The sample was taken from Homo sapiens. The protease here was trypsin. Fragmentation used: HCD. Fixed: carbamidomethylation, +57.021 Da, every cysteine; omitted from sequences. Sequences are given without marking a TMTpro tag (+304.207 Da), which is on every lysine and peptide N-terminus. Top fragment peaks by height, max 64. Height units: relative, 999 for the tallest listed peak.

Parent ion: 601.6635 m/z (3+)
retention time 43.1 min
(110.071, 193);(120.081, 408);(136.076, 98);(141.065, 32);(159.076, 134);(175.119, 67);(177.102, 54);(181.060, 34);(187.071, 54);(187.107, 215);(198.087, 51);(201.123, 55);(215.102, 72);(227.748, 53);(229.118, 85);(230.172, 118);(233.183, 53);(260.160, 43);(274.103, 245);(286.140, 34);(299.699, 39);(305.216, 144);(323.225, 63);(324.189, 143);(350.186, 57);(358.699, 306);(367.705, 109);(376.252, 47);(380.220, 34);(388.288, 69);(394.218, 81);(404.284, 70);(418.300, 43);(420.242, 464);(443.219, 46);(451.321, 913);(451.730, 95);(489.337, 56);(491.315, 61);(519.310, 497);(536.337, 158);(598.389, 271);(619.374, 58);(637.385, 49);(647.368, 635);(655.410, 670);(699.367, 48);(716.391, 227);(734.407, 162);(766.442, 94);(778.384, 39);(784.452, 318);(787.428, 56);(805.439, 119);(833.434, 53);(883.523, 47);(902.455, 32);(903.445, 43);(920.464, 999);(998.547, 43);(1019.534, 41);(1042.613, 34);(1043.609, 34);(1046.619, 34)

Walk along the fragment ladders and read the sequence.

Precursor (3+) at m/z 601.6635: neutral mass 1801.969 Da.

We read the y series from the C-terminus, starting from water plus a proton (19.018):
y1 451.321: +432.303 = K(+304.21)
y2 598.389: +147.068 = F
y3 655.410: +57.021 = G
y4 784.452: +129.042 = E
y5 883.523: +99.071 = V
y6 998.547: +115.024 = D
End of the y ladder to MH+: 804.43 = residues left unassigned

The b ions, taken from the N-terminus, build up from a proton (1.007):
b1 420.242: +419.235 = D with the terminal +304.21
b2 519.310: +99.068 = V
b3 647.368: +128.058 = Q
b4 734.407: +87.039 = S
b5 805.439: +71.032 = A
b6 920.464: +115.025 = D
b7 1019.534: +99.070 = V

The peptide DVQSADVEGFK is the match, with a theoretical mass of 1801.971 Da.

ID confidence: 0.99
Identified fragments: y1 = 451.321 | y2 = 598.389 | y2(2+) = 299.699 | y3 = 655.410 | y4 = 784.452 | y5 = 883.523 | y6 = 998.547 | b1 = 420.242 | b2 = 519.310 | b3 = 647.368 | b4 = 734.407 | b5 = 805.439 | b6 = 920.464 | b7 = 1019.534 | y4-H2O = 766.442 | b4-H2O = 716.391 | b5-H2O = 787.428 | b6-H2O = 902.455 | b6-NH3 = 903.445 | a2 = 491.315 | a3 = 619.374 | SA-H2O internal = 141.065 | SA internal = 159.076 | AD internal = 187.071 | DV-CO internal = 187.107 | VE-CO internal = 201.123 | DV internal = 215.102 | VE internal = 229.118 | SAD internal = 274.103 | ADV internal = 286.140 | immonium F = 120.081 | whole tag = 305.216